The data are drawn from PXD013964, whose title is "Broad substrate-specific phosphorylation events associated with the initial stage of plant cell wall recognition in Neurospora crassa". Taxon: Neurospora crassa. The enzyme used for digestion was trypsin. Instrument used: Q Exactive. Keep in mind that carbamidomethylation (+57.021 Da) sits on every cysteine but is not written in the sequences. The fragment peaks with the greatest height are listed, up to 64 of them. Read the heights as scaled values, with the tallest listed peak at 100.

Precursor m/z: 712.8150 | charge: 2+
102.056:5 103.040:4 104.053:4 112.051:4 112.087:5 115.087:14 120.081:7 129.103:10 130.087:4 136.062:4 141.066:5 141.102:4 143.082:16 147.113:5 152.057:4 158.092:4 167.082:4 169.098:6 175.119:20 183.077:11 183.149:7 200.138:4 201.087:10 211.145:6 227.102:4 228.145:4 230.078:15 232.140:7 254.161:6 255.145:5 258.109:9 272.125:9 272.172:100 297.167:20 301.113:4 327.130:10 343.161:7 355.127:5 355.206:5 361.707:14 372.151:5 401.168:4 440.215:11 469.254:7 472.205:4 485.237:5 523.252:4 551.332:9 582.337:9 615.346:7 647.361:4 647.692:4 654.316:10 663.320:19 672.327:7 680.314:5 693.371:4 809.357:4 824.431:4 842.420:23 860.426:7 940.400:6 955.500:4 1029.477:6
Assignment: AADNLMELNT[+79.9663]PR
Certainty: 0.99
Other possibilities: -
Mods: phosphorylation on T10 | Chemical formula: C55H94N17O23PS | Matched intensity: 51% | Backbone bonds with an ion: 8 of 11 | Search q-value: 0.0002 | Protein match: Glucan synthesis regulatory protein (cot-2, P38678) | Protein positions: 462-473 | Taxon: Neurospora crassa | Stretches of unproven order: L8-T10
Peaks accounted for: immonium E at 102.056; immonium M at 104.053; immonium R-NH3 at 112.087; a2 at 115.087; b2 at 143.082; y1-NH3 at 158.092; y1 at 175.119; DN internal at 230.078; y2-H2O at 254.161; y2-NH3 at 255.145; b3 at 258.109; y2 at 272.172; ADN internal at 301.113; DNL internal at 343.161; b4-NH3 at 355.127; y3-H3PO4 at 355.206; b4 at 372.151; y4-H3PO4 at 469.254; b5 at 485.237; y5-H3PO4 at 582.337; y5 at 680.314; y6 at 809.357; y7-H3PO4 at 842.420; y7 at 940.400; y8-H3PO4 at 955.500